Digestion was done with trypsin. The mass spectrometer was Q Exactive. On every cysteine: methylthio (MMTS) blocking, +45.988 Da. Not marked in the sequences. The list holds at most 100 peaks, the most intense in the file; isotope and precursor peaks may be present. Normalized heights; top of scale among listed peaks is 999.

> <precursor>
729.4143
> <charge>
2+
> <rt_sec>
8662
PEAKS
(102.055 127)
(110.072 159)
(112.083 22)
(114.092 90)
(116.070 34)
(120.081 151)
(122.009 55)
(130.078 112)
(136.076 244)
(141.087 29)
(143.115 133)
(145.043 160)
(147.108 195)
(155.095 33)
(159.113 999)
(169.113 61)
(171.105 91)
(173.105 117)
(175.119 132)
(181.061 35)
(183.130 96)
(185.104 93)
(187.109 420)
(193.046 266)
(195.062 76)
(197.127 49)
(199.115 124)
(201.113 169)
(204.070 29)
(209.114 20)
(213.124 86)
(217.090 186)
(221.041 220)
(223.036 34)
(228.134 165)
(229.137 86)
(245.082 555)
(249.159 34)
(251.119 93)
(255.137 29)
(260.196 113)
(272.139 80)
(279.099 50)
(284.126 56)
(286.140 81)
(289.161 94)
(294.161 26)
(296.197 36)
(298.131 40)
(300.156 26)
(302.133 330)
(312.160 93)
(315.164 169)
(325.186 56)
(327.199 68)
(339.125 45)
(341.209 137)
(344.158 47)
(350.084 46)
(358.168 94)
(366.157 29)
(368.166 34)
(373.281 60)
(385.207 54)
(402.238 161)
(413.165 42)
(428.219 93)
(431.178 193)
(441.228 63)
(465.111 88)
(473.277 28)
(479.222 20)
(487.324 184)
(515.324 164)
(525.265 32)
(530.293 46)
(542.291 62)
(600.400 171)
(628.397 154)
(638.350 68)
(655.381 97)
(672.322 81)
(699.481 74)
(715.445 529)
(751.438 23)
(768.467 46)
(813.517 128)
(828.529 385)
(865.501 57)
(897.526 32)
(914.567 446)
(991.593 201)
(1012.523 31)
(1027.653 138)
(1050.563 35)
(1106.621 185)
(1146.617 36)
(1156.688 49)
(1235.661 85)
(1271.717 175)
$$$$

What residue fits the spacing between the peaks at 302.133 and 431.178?
For a gap of 129.045, the match is glutamate (E), with residue mass 129.043.

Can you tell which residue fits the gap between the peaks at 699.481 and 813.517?
Observed difference: 114.036. Matching residue: asparagine (N). Residue mass: 114.043.

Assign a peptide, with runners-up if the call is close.
#1 SVDEITNVINLIK (99%)

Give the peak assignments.
immonium E 102.055 | a2+ 159.113 | b2+ 187.109 | y2+ 260.196 | b3-H2O+ 284.126 | b3+ 302.133 | int TNV 315.164 | y3+ 373.281 | b4-H2O+ 413.165 | b4+ 431.178 | y4+ 487.324 | y5+ 600.400 | y6+ 699.481 | y7+ 813.517 | y8-NH3+ 897.526 | y8+ 914.567 | y9+ 1027.653 | y10+ 1156.688 | y11+ 1271.717

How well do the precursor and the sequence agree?
The calculated value is m/z 729.4141, and the resulting error is +0.2 ppm.

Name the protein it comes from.
Chemotaxis protein (E7R33_07625, A0A5T1D3M4), residues 129 to 141; number of other genes with the same peptide: 24.

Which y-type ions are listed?
y2, y3, y4, y5, y6, y7, y8, y9, y10 and y11.

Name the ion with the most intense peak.
mz=159.113; ion=a2+; description=the first 2 residues (SV), charge 1+, minus CO